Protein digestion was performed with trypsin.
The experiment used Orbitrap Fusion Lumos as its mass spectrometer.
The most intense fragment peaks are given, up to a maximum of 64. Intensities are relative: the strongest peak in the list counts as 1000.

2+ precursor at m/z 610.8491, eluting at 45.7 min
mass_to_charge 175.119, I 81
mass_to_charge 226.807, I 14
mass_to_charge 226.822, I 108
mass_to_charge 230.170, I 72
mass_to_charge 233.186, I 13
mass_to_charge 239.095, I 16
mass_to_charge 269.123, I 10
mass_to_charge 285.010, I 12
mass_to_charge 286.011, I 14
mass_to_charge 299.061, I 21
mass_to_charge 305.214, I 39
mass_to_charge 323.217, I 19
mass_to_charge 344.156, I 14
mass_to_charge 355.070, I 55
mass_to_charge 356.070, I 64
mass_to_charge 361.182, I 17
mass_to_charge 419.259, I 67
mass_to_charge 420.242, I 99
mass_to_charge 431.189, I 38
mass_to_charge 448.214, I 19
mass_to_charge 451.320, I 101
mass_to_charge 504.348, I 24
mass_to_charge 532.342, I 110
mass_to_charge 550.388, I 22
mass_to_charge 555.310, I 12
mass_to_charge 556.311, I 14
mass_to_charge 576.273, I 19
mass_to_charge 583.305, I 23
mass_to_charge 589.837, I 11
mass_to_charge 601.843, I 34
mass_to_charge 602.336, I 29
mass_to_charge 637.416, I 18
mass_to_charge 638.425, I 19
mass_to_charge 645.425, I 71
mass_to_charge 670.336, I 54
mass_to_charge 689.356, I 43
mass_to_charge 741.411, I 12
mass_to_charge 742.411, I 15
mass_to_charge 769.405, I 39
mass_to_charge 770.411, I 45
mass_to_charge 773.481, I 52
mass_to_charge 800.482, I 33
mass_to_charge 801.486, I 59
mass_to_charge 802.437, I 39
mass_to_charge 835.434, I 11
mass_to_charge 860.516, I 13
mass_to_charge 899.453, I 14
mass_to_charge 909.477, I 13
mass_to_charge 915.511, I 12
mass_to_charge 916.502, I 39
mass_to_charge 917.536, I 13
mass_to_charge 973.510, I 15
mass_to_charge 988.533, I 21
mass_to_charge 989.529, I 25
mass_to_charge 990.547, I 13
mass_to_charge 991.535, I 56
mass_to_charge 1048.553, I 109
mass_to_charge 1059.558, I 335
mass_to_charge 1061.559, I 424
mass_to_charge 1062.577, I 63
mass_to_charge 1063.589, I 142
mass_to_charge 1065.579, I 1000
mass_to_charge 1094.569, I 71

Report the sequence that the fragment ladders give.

The precursor ion at m/z 610.8491 carries charge 2+, so its neutral mass is 1219.684 Da.

y series, reading in from the C-terminus, initial value water plus a proton (19.018):
y1 175.119: +156.101 = R
y(n) 361.182: +186.063 = a gap that may be W, or A + D, or E + G (this step gives no order)
y(n) 448.214: +87.032 = S
y(n) 576.273: +128.059 = Q
y(n) 689.356: +113.083 = L/I
y(n) 802.437: +113.081 = L/I
Beyond the last y ion, up to the whole peptide (MH+): 418.25 = N with the terminal +304.21

b series, reading in from the N-terminus, initial value a proton (1.007):
b1 419.259: +418.252 = N with the terminal +304.21
b2 532.342: +113.083 = L/I
b3 645.425: +113.083 = L/I
b4 773.481: +128.056 = Q
b5 860.516: +87.035 = S
b6 917.536: +57.020 = G
From the final b ion to the full peptide (MH+, water subtracted): 285.14 = a gap that may be E + R, or V + W (this step gives no order)

Joining the ladders at b 917.536 and y 175.119: 129.04 = E

The matching sequence is [TMTpro]-NILQSGER, which has a calculated mass of 1219.685 Da. The ladders do not distinguish L from I.

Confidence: 99%
Assigned peaks:
| m/z | ion |
|---|---|
| 175.119 | y1 |
| 305.214 | intact tag |
| 344.156 | y3-NH3 |
| 361.182 | y3 |
| 419.259 | b1 |
| 431.189 | y4-NH3 |
| 448.214 | y4 |
| 504.348 | a2 |
| 532.342 | b2 |
| 576.273 | y5 |
| 601.843 | precursor-H2O²⁺ |
| 602.336 | precursor-NH3²⁺ |
| 645.425 | b3 |
| 689.356 | y6 |
| 773.481 | b4 |
| 802.437 | y7 |
| 860.516 | b5 |
| 917.536 | b6 |